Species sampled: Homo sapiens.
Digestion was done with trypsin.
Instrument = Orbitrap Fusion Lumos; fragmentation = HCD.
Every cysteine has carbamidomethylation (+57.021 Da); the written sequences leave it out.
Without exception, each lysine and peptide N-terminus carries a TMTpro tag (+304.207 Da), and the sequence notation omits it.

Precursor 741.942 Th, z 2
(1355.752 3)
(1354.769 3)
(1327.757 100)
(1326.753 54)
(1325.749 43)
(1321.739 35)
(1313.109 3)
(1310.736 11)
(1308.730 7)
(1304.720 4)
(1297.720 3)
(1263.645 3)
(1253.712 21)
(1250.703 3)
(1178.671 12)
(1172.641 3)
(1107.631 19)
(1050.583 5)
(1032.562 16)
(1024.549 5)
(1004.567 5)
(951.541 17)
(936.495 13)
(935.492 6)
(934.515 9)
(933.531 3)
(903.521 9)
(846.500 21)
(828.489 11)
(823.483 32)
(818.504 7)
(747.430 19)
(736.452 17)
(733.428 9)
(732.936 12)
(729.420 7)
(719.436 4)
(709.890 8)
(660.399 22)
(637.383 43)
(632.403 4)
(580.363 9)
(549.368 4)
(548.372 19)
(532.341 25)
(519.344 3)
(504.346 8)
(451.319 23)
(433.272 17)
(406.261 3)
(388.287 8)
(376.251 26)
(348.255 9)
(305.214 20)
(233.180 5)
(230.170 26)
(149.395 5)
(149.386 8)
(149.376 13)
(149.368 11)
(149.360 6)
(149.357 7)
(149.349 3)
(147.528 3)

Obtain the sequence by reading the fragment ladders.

Precursor m/z 741.942, charge 2+, neutral mass 1481.869 Da.

y ladder as read from the C-terminus, with water plus a proton (19.018) as the base:
y1 451.319: +432.301 = K(+304.21)
y2 580.363: +129.044 = E
y3 637.383: +57.020 = G
y4 736.452: +99.069 = V
y5 823.483: +87.031 = S
y6 951.541: +128.058 = Q
y ion 1107.631: +156.090 = a gap (could be R, or G + V, in either order)
Difference between MH+ and the last y ion: 375.25 = A with the terminal +304.21

Series: b; read from: N-terminus; start: a proton (1.007):
b1 376.251: +375.244 = A with the terminal +304.21
b2 433.272: +57.021 = G
b3 532.341: +99.069 = V
b4 660.399: +128.058 = Q
b5 747.430: +87.031 = S
b6 846.500: +99.070 = V
b7 903.521: +57.021 = G
b8 1032.562: +129.041 = E
Remaining mass between the last b ion and MH+ - H2O: 432.30 = K(+304.21)

The matched peptide is AGVQSVGEK, calculated mass 1481.870 Da.

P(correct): 99%
Explained peaks: 637.38 [y3] | 823.48 [y5] | 376.25 [b1] | 532.34 [b3] | 451.32 [y1] | 660.40 [b4] | 846.50 [b6] | 305.21 [tag ion] | 1107.63 [y8] | 747.43 [b5] | 433.27 [b2] | 951.54 [y6] | 736.45 [y4] | 1032.56 [b8] | 732.94 [precursor-H2O(2+)] | 828.49 [b6-H2O] | 733.43 [precursor-NH3(2+)] | 348.26 [a1] | 903.52 [b7] | 934.52 [y6-NH3] | 580.36 [y2] | 504.35 [a3] | 729.42 [b5-H2O] | 818.50 [a6] | 1004.57 [a8] | 719.44 [a5] | 632.40 [a4] | 933.53 [y6-H2O]